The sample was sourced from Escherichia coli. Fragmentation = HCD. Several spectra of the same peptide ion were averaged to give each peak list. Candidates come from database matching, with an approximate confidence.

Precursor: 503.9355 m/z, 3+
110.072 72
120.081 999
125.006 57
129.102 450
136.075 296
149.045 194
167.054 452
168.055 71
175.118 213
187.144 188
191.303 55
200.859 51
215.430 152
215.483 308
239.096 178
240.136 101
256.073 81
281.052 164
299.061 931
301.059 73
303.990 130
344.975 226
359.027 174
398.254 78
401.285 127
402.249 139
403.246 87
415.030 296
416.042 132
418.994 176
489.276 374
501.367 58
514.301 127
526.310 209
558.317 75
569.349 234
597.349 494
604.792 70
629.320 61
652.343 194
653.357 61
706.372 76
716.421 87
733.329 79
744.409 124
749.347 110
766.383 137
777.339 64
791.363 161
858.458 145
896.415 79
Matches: {"RLQAGAFNYSLNR": "99%"}
Mods: none | Calculated mass: 1508.7848 Da | Explained intensity: 41% | Cleavages seen: 8 of 12 | Protein: Antigen 43 (flu, P39180) | Position in protein: 680-692 | Organism: Escherichia coli | Residues whose order the peaks leave open: R1-Q3, A4-G5, L11-N12
Fragment annotation: imm(F) = 120.081; b6 = 597.349; y4 = 489.276; imm(Y) = 136.075; a6 = 569.349; y1 = 175.118; b5 = 526.310; y5 = 652.343; b8 = 858.458; y3 = 402.249; y6 = 766.383; b7 = 744.409; y6-NH3 = 749.347; a7 = 716.421; y7-NH3 = 896.415; b3 = 398.254; y5 iso1 = 653.357